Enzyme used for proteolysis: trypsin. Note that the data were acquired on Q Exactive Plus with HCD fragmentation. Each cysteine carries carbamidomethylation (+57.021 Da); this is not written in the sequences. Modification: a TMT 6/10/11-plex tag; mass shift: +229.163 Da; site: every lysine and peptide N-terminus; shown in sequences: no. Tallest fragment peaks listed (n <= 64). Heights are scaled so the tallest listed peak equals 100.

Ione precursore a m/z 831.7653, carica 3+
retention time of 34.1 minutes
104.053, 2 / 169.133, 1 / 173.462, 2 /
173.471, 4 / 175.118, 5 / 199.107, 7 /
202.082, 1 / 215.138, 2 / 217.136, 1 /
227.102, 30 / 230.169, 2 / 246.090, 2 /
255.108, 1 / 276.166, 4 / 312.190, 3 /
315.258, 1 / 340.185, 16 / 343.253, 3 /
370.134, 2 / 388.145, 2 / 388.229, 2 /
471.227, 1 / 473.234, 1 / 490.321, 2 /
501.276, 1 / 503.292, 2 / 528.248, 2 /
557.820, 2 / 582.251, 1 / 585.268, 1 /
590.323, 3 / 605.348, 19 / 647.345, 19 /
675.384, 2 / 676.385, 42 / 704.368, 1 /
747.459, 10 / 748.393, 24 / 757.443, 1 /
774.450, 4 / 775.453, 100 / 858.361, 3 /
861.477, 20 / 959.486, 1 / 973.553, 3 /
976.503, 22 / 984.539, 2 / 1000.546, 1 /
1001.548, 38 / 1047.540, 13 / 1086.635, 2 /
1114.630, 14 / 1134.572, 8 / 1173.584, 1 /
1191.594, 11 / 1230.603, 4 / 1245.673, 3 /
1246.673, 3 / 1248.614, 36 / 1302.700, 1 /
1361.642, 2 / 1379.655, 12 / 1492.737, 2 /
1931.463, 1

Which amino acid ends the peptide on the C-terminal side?
The residue is arginine (R).

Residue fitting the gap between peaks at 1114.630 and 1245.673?
That is a gap of 131.043, so it matches methionine (M) (residue mass 131.040).

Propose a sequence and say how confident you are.
IFDAVPELMGGSADLTGSNLTR
Certainty: 99%
Competing matches: none in contention

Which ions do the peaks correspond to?
104.05: imm(M); 175.12: y1+; 199.11: int. PE-CO; 202.08: int. SN; 215.14: int. LT; 227.10: int. PE; 230.17: tag ion; 246.09: int. MGG; 276.17: y2+; 315.26: a1+; 340.19: int. PEL; 343.25: b1+; 471.23: int. PELM; 490.32: b2+; 503.29: y4+; 528.25: int. PELMG; 585.27: int. PELMGG; 590.32: y5+; 605.35: b3+; 647.35: y6+; 676.39: b4+; 747.46: a5+; 748.39: y7+; 757.44: b5-H2O+; 775.45: b5+; 861.48: y8+; 959.49: y9-NH3+; 973.55: a7+; 976.50: y9+; 1001.55: b7+; 1047.54: y10+; 1086.64: a8+; 1114.63: b8+; 1134.57: y11+; 1173.58: y12-H2O+; 1191.59: y12+; 1230.60: y13-H2O+; 1245.67: b9+; 1246.67: b9+ isotope; 1248.61: y13+; 1302.70: b10+; 1361.64: y14-H2O+; 1379.66: y14+; 1492.74: y15+

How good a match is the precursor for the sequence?
Against the calculated m/z of 831.7667, the error is -1.7 ppm.

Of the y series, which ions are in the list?
y1, y2, y4, y5, y6, y7, y8, y9, y10, y11, y12, y13, y14 and y15.

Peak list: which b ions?
b1, b2, b3, b4, b5, b7, b8, b9 and b10.

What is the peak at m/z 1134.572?
m/z 1134.572 is labelled y11+, which refers to the last 11 residues (SADLTGSNLTR), charge 1+.